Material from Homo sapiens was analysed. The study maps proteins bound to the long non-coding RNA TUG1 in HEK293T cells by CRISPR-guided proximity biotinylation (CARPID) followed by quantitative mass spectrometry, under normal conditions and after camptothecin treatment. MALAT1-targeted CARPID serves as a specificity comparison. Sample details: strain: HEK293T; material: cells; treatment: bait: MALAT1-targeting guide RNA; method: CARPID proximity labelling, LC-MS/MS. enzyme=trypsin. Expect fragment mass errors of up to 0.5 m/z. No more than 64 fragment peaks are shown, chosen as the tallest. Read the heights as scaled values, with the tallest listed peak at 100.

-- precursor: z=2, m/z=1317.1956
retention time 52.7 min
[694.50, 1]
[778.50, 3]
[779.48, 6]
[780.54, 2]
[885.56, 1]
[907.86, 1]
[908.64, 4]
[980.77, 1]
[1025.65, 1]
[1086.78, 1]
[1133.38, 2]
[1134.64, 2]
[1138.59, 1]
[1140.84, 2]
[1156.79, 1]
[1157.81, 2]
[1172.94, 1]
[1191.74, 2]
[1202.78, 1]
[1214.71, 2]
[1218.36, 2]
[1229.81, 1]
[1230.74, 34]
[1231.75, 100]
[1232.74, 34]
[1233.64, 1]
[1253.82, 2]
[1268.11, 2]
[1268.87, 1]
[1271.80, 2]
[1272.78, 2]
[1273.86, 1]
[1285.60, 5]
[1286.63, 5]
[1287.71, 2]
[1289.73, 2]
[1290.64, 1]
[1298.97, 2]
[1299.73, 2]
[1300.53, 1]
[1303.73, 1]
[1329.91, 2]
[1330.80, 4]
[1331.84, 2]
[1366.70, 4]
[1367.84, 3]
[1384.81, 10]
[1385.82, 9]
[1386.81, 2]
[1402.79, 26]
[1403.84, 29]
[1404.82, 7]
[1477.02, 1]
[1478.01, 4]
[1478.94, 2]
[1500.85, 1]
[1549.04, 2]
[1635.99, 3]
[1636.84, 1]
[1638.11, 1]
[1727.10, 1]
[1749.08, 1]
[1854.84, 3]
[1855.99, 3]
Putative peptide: LVAGSTDQLLSAFVPPEEPPLQ[Deamidated]PAR, 75% / something unlisted, 25%
Precursor neutral mass: 2632.377 Da
Marked peaks: y7 at 779.48, y7 13C at 780.54, y8 at 908.64, y10 at 1134.64, y11 at 1231.75, y11 13C at 1232.74, b13-H2O at 1285.60, b13-NH3 at 1286.63, b13-NH3 13C at 1287.71, y12 at 1330.80, y12 13C at 1331.84, b14-H2O at 1384.81, b14 at 1402.79, y13 at 1478.01, y13 13C at 1478.94, y14 at 1549.04, y15 at 1635.99, y15 13C at 1636.84, b18 at 1854.84, b18 13C at 1855.99